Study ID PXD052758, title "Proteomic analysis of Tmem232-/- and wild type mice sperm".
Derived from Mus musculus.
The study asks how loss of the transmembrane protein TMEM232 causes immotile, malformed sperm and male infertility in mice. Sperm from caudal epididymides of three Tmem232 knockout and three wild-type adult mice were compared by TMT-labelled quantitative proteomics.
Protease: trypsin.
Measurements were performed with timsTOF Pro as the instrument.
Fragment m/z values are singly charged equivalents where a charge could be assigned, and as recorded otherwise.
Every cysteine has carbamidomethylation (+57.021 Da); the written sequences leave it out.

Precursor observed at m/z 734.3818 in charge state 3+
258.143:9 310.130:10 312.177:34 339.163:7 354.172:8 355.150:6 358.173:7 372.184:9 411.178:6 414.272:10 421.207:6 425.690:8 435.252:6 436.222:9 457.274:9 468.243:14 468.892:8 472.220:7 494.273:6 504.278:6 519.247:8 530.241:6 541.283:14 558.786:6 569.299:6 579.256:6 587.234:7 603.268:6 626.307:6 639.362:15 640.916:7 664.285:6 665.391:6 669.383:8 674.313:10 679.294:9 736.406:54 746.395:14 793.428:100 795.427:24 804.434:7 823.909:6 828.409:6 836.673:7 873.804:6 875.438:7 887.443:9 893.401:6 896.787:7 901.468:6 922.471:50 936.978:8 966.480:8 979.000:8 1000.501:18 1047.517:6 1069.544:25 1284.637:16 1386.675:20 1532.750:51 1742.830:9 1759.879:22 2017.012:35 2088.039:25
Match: LASGINLFTNTFEGPVLDHR
Probability correct: 0.99
Modifications: none; Monoisotopic mass: 2200.1277 Da; Cleavages seen: 12 of 19; Protein: Complement component C8 beta chain (C8b, Q8BH35); Position in protein: 174-193; Organism: Mus musculus
Ion assignments: y7 793.428 | y6 736.406 | y13 1532.750 | y8 922.471 | y18 2017.012 | y2 312.177 | y19 2088.039 | y9 1069.544 | y15 1759.879 | y18-NH3++ 1000.501 | y11 1284.637 | y5 639.362 | y15-NH3 1742.830 | internal-SGI 258.143 | internal-SGIN 372.184 | b7 669.383 | y16++ 936.978